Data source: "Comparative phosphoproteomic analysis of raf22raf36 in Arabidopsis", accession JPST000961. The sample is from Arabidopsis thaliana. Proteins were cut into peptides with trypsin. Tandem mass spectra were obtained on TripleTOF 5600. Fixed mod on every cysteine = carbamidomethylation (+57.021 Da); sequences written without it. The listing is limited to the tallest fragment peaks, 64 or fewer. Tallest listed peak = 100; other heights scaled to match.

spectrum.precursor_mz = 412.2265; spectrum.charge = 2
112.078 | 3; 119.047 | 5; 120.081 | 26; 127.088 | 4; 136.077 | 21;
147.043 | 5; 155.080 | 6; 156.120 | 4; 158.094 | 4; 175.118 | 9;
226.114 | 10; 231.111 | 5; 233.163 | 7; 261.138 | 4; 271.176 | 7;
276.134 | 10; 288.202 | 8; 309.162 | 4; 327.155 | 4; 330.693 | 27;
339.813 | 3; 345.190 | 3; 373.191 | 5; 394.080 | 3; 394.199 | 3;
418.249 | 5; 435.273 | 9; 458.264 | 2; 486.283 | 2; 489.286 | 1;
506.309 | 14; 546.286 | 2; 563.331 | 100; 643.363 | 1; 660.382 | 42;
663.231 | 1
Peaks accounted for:
- 175.12: y1 +R
- 288.20: y2 +I
- 435.27: y3 +F
- 506.31: y4 +A
- 563.33: y5 +G
- 660.38: y6 +P
- 330.69: y6(2+)
- 158.09: y1-NH3
- 271.18: y2-NH3
- 418.25: y3-NH3
- 489.29: y4-NH3
- 643.36: y6-NH3
- 155.08: int(PG)
- 276.13: int(GAF)
- 120.08: Imm-F
- 136.08: Imm-Y
Sequence: YPGAFIR
P(correct): 99%
Modifications: none
Formula: C40H58N10O9
Theoretical neutral mass: 822.4388 Da
Precursor error: -0.5 ppm
Backbone bonds with an ion: 6 of 6
Measured neutral mass: 822.438 Da
Termini: one end was not made by the enzyme
Stretches of unproven order: none